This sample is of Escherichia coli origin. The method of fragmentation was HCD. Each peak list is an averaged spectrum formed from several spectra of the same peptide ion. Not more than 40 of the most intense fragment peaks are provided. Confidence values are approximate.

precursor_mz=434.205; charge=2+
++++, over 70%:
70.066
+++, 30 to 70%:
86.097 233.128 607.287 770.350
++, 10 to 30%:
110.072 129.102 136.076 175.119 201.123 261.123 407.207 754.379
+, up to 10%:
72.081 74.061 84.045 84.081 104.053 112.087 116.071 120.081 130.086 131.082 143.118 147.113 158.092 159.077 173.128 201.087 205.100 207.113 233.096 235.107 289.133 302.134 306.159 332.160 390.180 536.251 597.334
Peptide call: PYAETMR
Est. probability: 0.99
Also possible: -
Elemental formula: C37H58N10O12S
Matched intensity: 66%
Bonds covered: 6 of 6
Protein: ATP synthase gamma chain (atpG, P0ABA6)
Position in protein: 44-50
Protein's organism: Escherichia coli
Fragment annotation: 175.119 y1, 306.159 y2, 407.207 y3, 536.251 y4, 607.287 y5, 770.350 y6, 261.123 b2, 332.160 b3, 158.092 y1-17, 289.133 y2-17, 390.180 y3-17, 233.128 a2, 201.087 AE internal, 205.100 TM-28 internal, 207.113 YA-28 internal, 233.096 TM internal, 235.107 YA internal, 302.134 AET internal, 70.066 immonium P, 74.061 immonium T, 84.045 immonium E-18, 104.053 immonium M, 112.087 immonium R-17, 136.076 immonium Y